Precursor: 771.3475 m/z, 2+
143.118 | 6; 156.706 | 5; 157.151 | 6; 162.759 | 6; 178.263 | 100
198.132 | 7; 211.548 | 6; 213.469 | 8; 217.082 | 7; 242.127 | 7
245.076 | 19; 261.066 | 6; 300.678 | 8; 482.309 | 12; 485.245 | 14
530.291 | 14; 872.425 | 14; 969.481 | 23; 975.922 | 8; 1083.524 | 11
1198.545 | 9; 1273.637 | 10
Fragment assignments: 969.481: y10, 245.076: b2, 872.425: y9, 485.245: y10^2, 530.291: y6, 1083.524: y12, 1198.545: y13, 217.082: a2
Leading candidate: DEVDGGPPC[Propionamide]APGGTAK
Reliability: low
Other possibilities: none close
Precursor neutral mass: 1540.680 Da

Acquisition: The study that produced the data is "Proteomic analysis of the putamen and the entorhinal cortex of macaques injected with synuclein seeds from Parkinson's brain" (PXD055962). Putamen and entorhinal cortex patches lysed in RIPA; 5 µg protein short SDS-PAGE, in-gel trypsin digestion, peptide extraction; label-free LC-MS/MS on Orbitrap Fusion Lumos. The peptides come from proteins digested with trypsin. Setup: Orbitrap Fusion Lumos, HCD.